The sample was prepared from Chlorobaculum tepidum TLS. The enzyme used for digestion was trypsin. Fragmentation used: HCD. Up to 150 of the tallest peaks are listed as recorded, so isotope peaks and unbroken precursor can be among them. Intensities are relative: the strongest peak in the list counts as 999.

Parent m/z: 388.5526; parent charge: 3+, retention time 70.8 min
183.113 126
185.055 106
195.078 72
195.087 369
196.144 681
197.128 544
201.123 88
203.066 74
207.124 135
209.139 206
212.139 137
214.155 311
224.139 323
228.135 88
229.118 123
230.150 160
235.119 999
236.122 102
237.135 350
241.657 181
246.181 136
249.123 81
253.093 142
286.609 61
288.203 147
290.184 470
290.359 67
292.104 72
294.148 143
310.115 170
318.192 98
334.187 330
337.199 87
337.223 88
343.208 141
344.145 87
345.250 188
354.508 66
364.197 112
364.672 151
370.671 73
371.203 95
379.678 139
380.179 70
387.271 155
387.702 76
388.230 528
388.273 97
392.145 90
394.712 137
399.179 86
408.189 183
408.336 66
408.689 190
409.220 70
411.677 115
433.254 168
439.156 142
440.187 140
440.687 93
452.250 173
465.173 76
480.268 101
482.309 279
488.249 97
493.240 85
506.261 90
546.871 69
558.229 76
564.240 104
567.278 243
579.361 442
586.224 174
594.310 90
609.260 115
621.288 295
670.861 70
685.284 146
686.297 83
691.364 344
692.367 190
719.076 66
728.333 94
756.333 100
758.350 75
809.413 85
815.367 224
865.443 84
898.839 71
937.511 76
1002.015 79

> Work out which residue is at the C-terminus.
K, lysine.

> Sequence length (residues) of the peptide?
10 residues in total.

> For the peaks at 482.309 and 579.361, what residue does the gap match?
A residue mass of 97.053, that of proline (P), matches the observed gap of 97.052.

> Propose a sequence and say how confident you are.
1) QIIDDPHVVK [99%]

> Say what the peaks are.
214.16 [a2]; 224.14 [b2-H2O]; 241.66 [y4++]; 246.18 [y2]; 290.18 [y5++]; 334.19 [internal PHV]; 337.22 [b3-H2O]; 344.15 [internal IDD]; 345.25 [y3]; 433.25 [internal PHVV]; 452.25 [b4-H2O]; 465.17 [internal DDPH]; 482.31 [y4]; 567.28 [b5-H2O]; 579.36 [y5]; 809.41 [y7]